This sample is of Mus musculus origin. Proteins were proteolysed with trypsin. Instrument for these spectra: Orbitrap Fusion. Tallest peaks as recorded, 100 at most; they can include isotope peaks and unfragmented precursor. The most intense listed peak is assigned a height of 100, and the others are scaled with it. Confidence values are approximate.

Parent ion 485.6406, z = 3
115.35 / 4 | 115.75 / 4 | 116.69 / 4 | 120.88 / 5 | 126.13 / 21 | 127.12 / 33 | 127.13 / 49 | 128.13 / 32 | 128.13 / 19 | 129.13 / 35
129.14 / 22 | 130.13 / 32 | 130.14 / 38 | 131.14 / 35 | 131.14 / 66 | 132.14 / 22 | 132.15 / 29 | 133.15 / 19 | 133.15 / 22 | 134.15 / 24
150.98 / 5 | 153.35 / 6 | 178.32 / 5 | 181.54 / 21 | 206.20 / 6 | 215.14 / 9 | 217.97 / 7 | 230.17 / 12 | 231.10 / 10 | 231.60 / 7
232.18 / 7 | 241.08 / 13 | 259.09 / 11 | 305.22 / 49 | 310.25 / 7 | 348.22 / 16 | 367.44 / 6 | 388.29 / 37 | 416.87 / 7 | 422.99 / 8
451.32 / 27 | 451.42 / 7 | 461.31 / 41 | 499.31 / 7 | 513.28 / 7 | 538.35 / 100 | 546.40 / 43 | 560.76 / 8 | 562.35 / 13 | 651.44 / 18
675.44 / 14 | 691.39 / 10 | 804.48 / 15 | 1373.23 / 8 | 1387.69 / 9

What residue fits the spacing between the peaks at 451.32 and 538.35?
It works out to 87.03, which fits serine (S) (residue mass 87.03).

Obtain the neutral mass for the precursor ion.
Neutral mass = 3 × (m/z − 1.00728) = 1453.900 Da.

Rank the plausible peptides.
1. LK(+304.21)EEISK(+304.21)	near certain

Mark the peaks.
| m/z | ion |
|---|---|
| 126.13 | reporter |
| 127.12 | reporter |
| 127.13 | reporter |
| 128.13 | reporter |
| 128.13 | reporter |
| 129.13 | reporter |
| 129.14 | reporter |
| 130.13 | reporter |
| 130.14 | reporter |
| 131.14 | reporter |
| 131.14 | reporter |
| 132.14 | reporter |
| 132.15 | reporter |
| 133.15 | reporter |
| 133.15 | reporter |
| 134.15 | reporter |
| 305.22 | intact tag |
| 451.32 | y1 |
| 538.35 | y2 |
| 546.40 | b2 |
| 651.44 | y3 |
| 675.44 | b3 |
| 691.39 | int. K(+304.21)EE |
| 804.48 | b4 |

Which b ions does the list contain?
b2, b3 and b4.

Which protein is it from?
Stress-70 protein, mitochondrial (Hspa9, P38647), residues 611 to 617.